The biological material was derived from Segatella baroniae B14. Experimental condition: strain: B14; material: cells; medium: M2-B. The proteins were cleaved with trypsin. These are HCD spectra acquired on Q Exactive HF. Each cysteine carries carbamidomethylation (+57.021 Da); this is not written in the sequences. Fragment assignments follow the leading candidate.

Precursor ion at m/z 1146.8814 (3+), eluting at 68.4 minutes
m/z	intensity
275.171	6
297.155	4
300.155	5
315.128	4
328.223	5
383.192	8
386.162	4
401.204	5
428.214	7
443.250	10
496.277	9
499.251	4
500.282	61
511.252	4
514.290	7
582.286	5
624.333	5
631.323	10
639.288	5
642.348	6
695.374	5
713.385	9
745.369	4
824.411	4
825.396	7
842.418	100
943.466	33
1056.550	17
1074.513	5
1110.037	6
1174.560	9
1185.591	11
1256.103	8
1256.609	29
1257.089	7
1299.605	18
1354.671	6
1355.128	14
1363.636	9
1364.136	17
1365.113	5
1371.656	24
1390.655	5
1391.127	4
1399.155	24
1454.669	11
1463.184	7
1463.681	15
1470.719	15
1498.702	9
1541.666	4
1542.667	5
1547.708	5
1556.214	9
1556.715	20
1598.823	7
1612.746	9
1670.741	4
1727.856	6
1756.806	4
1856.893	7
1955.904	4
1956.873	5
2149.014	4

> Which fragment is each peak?
275.171: y3 +AGK
500.282: y5 +PQ
631.323: y6 +M
745.369: y7 +N
842.418: y8 +P
943.466: y9 +T
1056.550: y10 +L
1185.591: y11 +E
1371.656: y13 +DA
1470.719: y14 +V
1598.823: y15 +K
1727.856: y16 +E
1856.893: y17 +E
1074.513: y19++ +YQ
1110.037: y20++ +A
1174.560: y21++ +E
1299.605: y23++ +SY
1363.636: y24++ +Q
1399.155: y25++ +A
1463.184: y26++ +Q
1498.702: y27++ +A
1556.214: y28++ +D
1612.746: y29++ +L
328.223: b3 +TIL
443.250: b4 +D
514.290: b5 +A
642.348: b6 +Q
713.385: b7 +A
1454.669: b13
825.396: y8-NH3
1355.128: y24-NH3++
1547.708: y28-NH3++
496.277: b5-H2O
624.333: b6-H2O
695.374: b7-H2O
824.411: b8-NH3
297.155: internal PQA
300.155: internal LDA
315.128: internal DAQ
428.214: internal LDAQ
639.288: internal PNMPQA
1364.136: y24++ isotope
1463.681: y26++ isotope
1556.715: y28++ isotope

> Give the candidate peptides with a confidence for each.
TILDAQAQSYEAYQEEKVDAELTPNMPQAGK
Assignment confidence: 99%

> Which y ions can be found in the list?
y3, y5, y6, y7, y8, y9, y10, y11, y13, y14, y15, y16, y17, y19, y20, y21, y23, y24, y25, y26, y27, y28 and y29.

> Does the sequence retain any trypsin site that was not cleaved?
Total missed: 1 (after K17).

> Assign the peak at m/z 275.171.
The ion observed at m/z 275.171 is y3. It represents the last 3 residues (AGK), charge 1+.